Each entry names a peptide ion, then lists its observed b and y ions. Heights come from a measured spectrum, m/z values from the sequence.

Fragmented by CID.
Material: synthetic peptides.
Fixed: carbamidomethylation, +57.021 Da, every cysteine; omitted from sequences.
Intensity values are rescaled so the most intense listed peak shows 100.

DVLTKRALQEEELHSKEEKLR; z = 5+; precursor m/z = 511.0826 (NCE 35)
144.6051 [1] [y2(2+)] 175.1190 [4] [y1] 182.4517 [1] [y4(3+)] 208.6526 [1] [y3(2+)] 215.1026 [12] [b2]
225.4659 [1] [y5(3+)] 238.4817 [1] [b6(3+)] 262.1607 [1] [b7(3+)] 268.1642 [1] [y6(3+)] 273.1739 [10] [y4(2+)]
279.1683 [1] [b5(2+)] 288.2030 [8] [y2] 297.1749 [1] [y7(3+)] 328.1867 [4] [b3] 342.5416 [1] [b9(3+)]
342.8612 [18] [y8(3+)] 357.2189 [1] [b6(2+)] 380.5559 [1] [y9(3+)] 385.5558 [1] [b10(3+)] 401.7427 [2] [y6(2+)]
416.2980 [5] [y3] 423.5701 [6] [y10(3+)] 428.5700 [1] [b11(3+)] 429.2344 [3] [b4] 445.2587 [18] [y7(2+)]
449.2794 [2] [b8(2+)] 466.5843 [4] [y11(3+)] 471.5842 [3] [b12(3+)] 513.7881 [4] [y8(2+)] 545.3406 [9] [y4]
557.3293 [100] [b5] 570.3302 [19] [y9(2+)] 583.9758 [3] [b15(3+)] 589.9794 [3] [y14(3+)] 613.6584 [3] [y15(3+)]
626.6742 [7] [b16(3+)] 634.8515 [5] [y10(2+)] 642.3513 [8] [b11(2+)] 665.6921 [5] [y16(3+)] 674.3832 [8] [y5]
699.3728 [6] [y11(2+)] 706.8726 [17] [b12(2+)] 708.3904 [8] [y17(3+)] 712.7026 [2] [b18(3+)] 713.4304 [2] [b6]
742.0730 [7] [y18(3+)] 755.4009 [2] [b19(3+)] 763.4147 [9] [b13(2+)] 763.8941 [9] [y12(2+)] 784.4676 [1] [b7]
793.0956 [1] [b20(3+)] 802.4781 [3] [y6] 812.7905 [1] [y20(3+)] 827.9234 [2] [y13(2+)] 831.9441 [2] [b14(2+)]
875.4601 [1] [b15(2+)] 884.4654 [1] [y14(2+)] 889.5101 [3] [y7] 897.5516 [1] [b8] 939.5076 [1] [b16(2+)]
998.0345 [1] [y16(2+)] 1025.6102 [1] [b9] 1026.5691 [1] [y8] 1068.5502 [1] [b18(2+)] 1112.6058 [1] [y18(2+)]
1132.5977 [1] [b19(2+)] 1139.6531 [1] [y9] 1154.6528 [1] [b10] 1268.6957 [1] [y10] 1283.6954 [1] [b11]
1412.7380 [1] [b12] 1525.8220 [1] [b13] 1526.7809 [1] [y12]

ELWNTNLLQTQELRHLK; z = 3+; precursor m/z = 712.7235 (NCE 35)
243.1339 [3] [b2] 260.1969 [1] [y2] 277.1821 [1] [y4(2+)] 397.2558 [2] [y3] 398.2454 [2] [y6(2+)]
429.2133 [3] [b3] 462.2747 [2] [y7(2+)] 512.7985 [5] [y8(2+)] 543.2562 [2] [b4] 553.3569 [2] [y4]
576.8278 [5] [y9(2+)] 633.3699 [16] [y10(2+)] 644.3038 [3] [b5] 666.4410 [6] [y5] 689.9119 [9] [y11(2+)]
746.9333 [59] [y12(2+)] 758.3468 [1] [b6] 795.4835 [2] [y6] 797.4572 [69] [y13(2+)] 854.4786 [100] [y14(2+)]
870.4574 [3] [b14(2+)] 871.4308 [2] [b7] 923.5421 [3] [y7] 938.9869 [9] [b15(2+)] 947.5183 [87] [y15(2+)]
984.5149 [1] [b8] 995.5289 [3] [b16(2+)] 1004.0604 [2] [y16(2+)] 1024.5898 [1] [y8] 1112.5735 [1] [b9]
1152.6484 [1] [y9] 1213.6212 [1] [b10] 1341.6797 [1] [b11]

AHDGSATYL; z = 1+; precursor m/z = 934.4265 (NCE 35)
295.1652 [1] [y2] 324.1302 [3] [b3] 381.1517 [2] [b4] 396.2129 [3] [y3] 467.2500 [1] [y4]
468.1837 [9] [b5] 539.2208 [23] [b6] 611.3035 [2] [y6] 640.2686 [36] [b7] 726.3304 [5] [y7]
803.3318 [100] [b8] 863.3893 [4] [y8]

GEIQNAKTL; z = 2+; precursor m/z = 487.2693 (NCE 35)
187.0713 [25] [b2] 233.1496 [96] [y2] 300.1554 [30] [b3] 337.6952 [4] [y6(2+)] 361.2445 [47] [y3]
371.1981 [5] [b7(2+)] 394.2372 [100] [y7(2+)] 421.7220 [62] [b8(2+)] 428.2140 [18] [b4] 432.2816 [27] [y4]
458.7585 [3] [y8(2+)] 542.2569 [16] [b5] 546.3246 [68] [y5] 613.2940 [73] [b6] 674.3832 [61] [y6]
741.3890 [85] [b7] 787.4672 [31] [y7] 842.4366 [82] [b8]

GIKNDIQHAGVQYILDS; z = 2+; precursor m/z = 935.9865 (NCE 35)
299.2078 [1] [b3] 334.1609 [1] [y3] 413.2507 [1] [b4] 447.2449 [1] [y4] 489.2618 [1] [b9(2+)]
517.7725 [1] [b10(2+)] 528.2776 [4] [b5] 551.7800 [1] [y10(2+)] 567.3067 [1] [b11(2+)] 610.3083 [3] [y5]
631.3360 [3] [b12(2+)] 641.3617 [4] [b6] 672.3513 [1] [y12(2+)] 712.8677 [17] [b13(2+)] 738.3668 [5] [y6]
769.4097 [58] [b14(2+)] 769.4203 [58] [b7] 825.9517 [34] [b15(2+)] 837.4352 [2] [y7] 850.9338 [8] [y15(2+)]
883.4652 [100] [b16(2+)] 894.4567 [3] [y8] 906.4792 [12] [b8] 907.4758 [29] [y16(2+)] 965.4938 [3] [y9]
977.5163 [12] [b9] 1034.5377 [4] [b10] 1102.5527 [10] [y10] 1133.6062 [16] [b11] 1230.6113 [3] [y11]
1261.6648 [11] [b12] 1343.6954 [5] [y12] 1424.7281 [6] [b13] 1458.7223 [2] [y13] 1537.8121 [1] [b14]
1572.7653 [3] [y14] 1650.8962 [1] [b15] 1700.8602 [1] [y15] 1813.9443 [1] [y16]

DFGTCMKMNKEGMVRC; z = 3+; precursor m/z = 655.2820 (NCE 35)
263.1026 [17] [b2] 283.1329 [3] [y4(2+)] 320.1241 [6] [b3] 335.1496 [11] [y2] 376.1649 [4] [y6(2+)]
420.6726 [3] [b7(2+)] 421.1718 [10] [b4] 434.2180 [16] [y3] 440.2124 [13] [y7(2+)] 486.1928 [3] [b8(2+)]
497.2339 [12] [y8(2+)] 562.7541 [54] [y9(2+)] 565.2585 [19] [y4] 581.2025 [18] [b5] 607.2618 [19] [b10(2+)]
622.2800 [100] [y5] 671.7831 [18] [b11(2+)] 692.3218 [23] [y11(2+)] 700.2938 [9] [b12(2+)] 712.2429 [13] [b6]
751.3226 [73] [y6] 765.8140 [18] [b13(2+)] 772.3372 [72] [y12(2+)] 822.8610 [27] [y13(2+)] 840.3379 [9] [b7]
879.4175 [6] [y7] 924.9059 [2] [y15(2+)] 971.3784 [10] [b8] 993.4604 [2] [y8] 1085.4213 [6] [b9]
1124.5010 [2] [y9] 1213.5162 [3] [b10] 1252.5959 [1] [y10]

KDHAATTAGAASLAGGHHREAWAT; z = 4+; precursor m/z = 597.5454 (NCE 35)
191.0977 [1] [b3(2+)] 191.1026 [1] [y2] 208.7749 [1] [b6(3+)] 226.6162 [1] [b4(2+)] 242.4574 [1] [b7(3+)]
244.1292 [1] [b2] 262.1348 [2] [b5(2+)] 266.1364 [1] [b8(3+)] 285.1436 [1] [b9(3+)] 290.8121 [1] [y7(3+)]
308.8226 [1] [b10(3+)] 312.6586 [2] [b6(2+)] 336.4984 [1] [y8(3+)] 355.5055 [2] [y9(3+)] 363.1825 [7] [b7(2+)]
367.1850 [1] [y6(2+)] 377.1819 [1] [y3] 381.1881 [4] [b3] 398.7010 [18] [b8(2+)] 399.2070 [18] [b13(3+)]
422.8861 [2] [b14(3+)] 427.2118 [6] [b9(2+)] 435.8864 [4] [y12(3+)] 448.2191 [3] [y4] 452.2252 [5] [b4]
462.7303 [17] [b10(2+)] 488.5761 [4] [y14(3+)] 498.2489 [22] [b11(2+)] 504.2439 [4] [y8(2+)] 512.2552 [4] [y15(3+)]
523.2623 [8] [b5] 531.2623 [15] [y16(3+)] 532.7546 [7] [y9(2+)] 541.7649 [16] [b12(2+)] 552.2730 [4] [b18(3+)]
554.9413 [9] [y17(3+)] 561.2654 [19] [y10(2+)] 577.2617 [54] [y5] 588.6239 [100] [y18(3+)] 604.3067 [1] [b19(3+)]
624.3100 [4] [b6] 647.3209 [4] [b20(3+)] 653.3260 [21] [y12(2+)] 662.3362 [2] [b15(2+)] 696.8420 [45] [y13(2+)]
725.3577 [6] [b7] 732.3605 [24] [y14(2+)] 733.3628 [11] [y6] 753.6932 [16] [y23(3+)] 756.7054 [31] [b23(3+)]
759.3764 [3] [b17(2+)] 767.8791 [18] [y15(2+)] 796.3898 [46] [y16(2+)] 796.3948 [46] [b8] 827.9059 [2] [b18(2+)]
831.9084 [13] [y17(2+)] 853.4163 [2] [b9] 870.4217 [2] [y7] 882.4323 [3] [y18(2+)] 905.9564 [1] [b19(2+)]
924.4534 [1] [b10] 968.4746 [1] [y20(2+)] 970.4777 [1] [b20(2+)] 995.4905 [1] [b11] 1007.4806 [1] [y8]
1064.5021 [1] [y9] 1072.5227 [1] [y22(2+)] 1082.5225 [1] [b12] 1134.5544 [1] [b23(2+)]

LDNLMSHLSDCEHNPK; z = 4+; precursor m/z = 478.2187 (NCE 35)
147.1128 [1] [y1] 229.1183 [27] [b2] 244.1656 [3] [y2] 248.1373 [5] [y4(2+)] 262.1184 [1] [y6(3+)]
300.4607 [1] [y7(3+)] 312.6586 [1] [y5(2+)] 329.4714 [1] [y8(3+)] 343.1612 [11] [b3] 358.2085 [4] [y3]
367.1661 [1] [y9(3+)] 392.6740 [20] [y6(2+)] 406.1920 [3] [b7(2+)] 412.8524 [14] [y10(3+)] 441.8631 [24] [y11(3+)]
450.1874 [8] [y7(2+)] 456.2453 [5] [b4] 462.7340 [13] [b8(2+)] 485.5432 [26] [y12(3+)] 493.7035 [11] [y8(2+)]
495.2674 [6] [y4] 550.2455 [39] [y9(2+)] 556.2365 [10] [b14(3+)] 563.7635 [4] [b10(2+)] 587.2858 [2] [b5]
588.5874 [29] [b15(3+)] 618.7750 [14] [y10(2+)] 624.3100 [1] [y5] 643.7788 [1] [b11(2+)] 662.2910 [28] [y11(2+)]
674.3178 [1] [b6] 727.8112 [100] [y12(2+)] 776.8296 [1] [b13(2+)] 784.3406 [24] [y6] 784.3532 [24] [y13(2+)]
811.3767 [1] [b7] 833.8511 [1] [b14(2+)] 841.3747 [1] [y14(2+)] 882.3774 [1] [b15(2+)] 898.8882 [2] [y15(2+)]
899.3676 [1] [y7] 924.4608 [1] [b8] 986.3996 [1] [y8] 1011.4928 [1] [b9] 1099.4836 [1] [y9]
1126.5198 [1] [b10] 1236.5426 [1] [y10] 1286.5504 [1] [b11]

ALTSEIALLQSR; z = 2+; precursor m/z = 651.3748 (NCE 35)
185.1284 [1] [b2] 262.1510 [32] [y2] 286.1761 [4] [b3] 344.2110 [1] [y6(2+)] 373.2082 [6] [b4]
390.2096 [95] [y3] 400.7531 [1] [y7(2+)] 465.2744 [1] [y8(2+)] 502.2508 [21] [b5] 503.2936 [100] [y4]
508.7904 [1] [y9(2+)] 559.3142 [18] [y10(2+)] 615.3348 [36] [b6] 616.3777 [70] [y5] 686.3719 [37] [b7]
687.4148 [81] [y6] 799.4560 [66] [b8] 800.4988 [72] [y7] 912.5400 [77] [b9] 929.5414 [9] [y8]
1016.5735 [12] [y9] 1040.5986 [31] [b10] 1117.6212 [12] [y10] 1127.6306 [11] [b11] 1230.7052 [1] [y11]

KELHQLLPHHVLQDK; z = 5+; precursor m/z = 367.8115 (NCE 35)
147.1128 [22] [y1] 170.1008 [2] [b4(3+)] 186.1181 [5] [b3(2+)] 195.6028 [13] [y3(2+)] 247.1414 [3] [y6(3+)]
250.4817 [2] [b6(3+)] 252.1448 [13] [y4(2+)] 254.6475 [15] [b4(2+)] 258.1448 [15] [b2] 262.1397 [27] [y2]
288.1764 [7] [b7(3+)] 292.8277 [6] [y7(3+)] 301.6790 [17] [y5(2+)] 318.6768 [17] [b5(2+)] 320.5273 [3] [b8(3+)]
325.1786 [34] [y8(3+)] 362.8733 [1] [y9(3+)] 371.2289 [1] [b3] 375.2189 [47] [b6(2+)] 390.1983 [83] [y3]
400.5680 [11] [y10(3+)] 411.8999 [100] [b10(3+)] 431.7609 [31] [b7(2+)] 438.7379 [53] [y7(2+)] 443.2542 [25] [y11(3+)]
444.9227 [72] [b11(3+)] 480.2873 [5] [b8(2+)] 482.6174 [32] [b12(3+)] 487.2643 [79] [y8(2+)] 488.9405 [7] [y12(3+)]
503.2824 [33] [y4] 508.2878 [11] [b4] 525.3036 [15] [b13(3+)] 526.6352 [5] [y13(3+)] 543.8063 [6] [y9(2+)]
548.8167 [22] [b9(2+)] 563.6459 [5] [b14(3+)] 569.6494 [3] [y14(3+)] 600.3484 [5] [y10(2+)] 602.3508 [7] [y5]
617.3462 [15] [b10(2+)] 636.3464 [5] [b5] 664.3777 [1] [y11(2+)] 666.8804 [6] [b11(2+)] 739.4097 [6] [y6]
749.4304 [1] [b6] 787.4517 [1] [b13(2+)] 862.5145 [1] [b7] 876.4686 [1] [y7]

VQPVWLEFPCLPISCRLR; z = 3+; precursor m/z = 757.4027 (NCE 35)
222.6557 [1] [y3(2+)] 228.1343 [3] [b2] 288.2030 [1] [y2] 325.1870 [1] [b3] 424.2554 [1] [b4]
451.2555 [1] [y7(2+)] 587.8128 [1] [y9(2+)] 604.3348 [1] [y4] 610.3348 [2] [b5] 636.3392 [1] [y10(2+)]
691.3668 [1] [y5] 709.8734 [3] [y11(2+)] 723.4188 [1] [b6] 774.3947 [5] [y12(2+)] 830.9367 [6] [y13(2+)]
852.4614 [1] [b7] 901.5037 [1] [y7] 923.9764 [10] [y14(2+)] 973.5106 [2] [y15(2+)] 992.0026 [1] [b16(2+)]
999.5298 [1] [b8] 1014.5877 [1] [y8] 1022.0370 [100] [y16(2+)] 1048.5447 [1] [b17(2+)] 1096.5826 [1] [b9]
1174.6183 [1] [y9] 1271.6711 [1] [y10] 1369.6973 [1] [b11] 1579.8341 [1] [b13]

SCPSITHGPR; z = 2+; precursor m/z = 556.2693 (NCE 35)
175.1190 [1] [y1] 248.0699 [14] [b2] 272.1717 [1] [y2] 329.1932 [7] [y3] 345.1227 [1] [b3]
384.2116 [1] [y7(2+)] 432.7379 [100] [y8(2+)] 466.2521 [5] [y4] 469.2134 [5] [b9(2+)] 512.7533 [4] [y9(2+)]
545.2388 [1] [b5] 567.2997 [9] [y5] 646.2865 [1] [b6] 680.3839 [4] [y6] 767.4158 [5] [y7]
783.3454 [4] [b7] 840.3669 [2] [b8] 864.4686 [72] [y8] 937.4196 [1] [b9]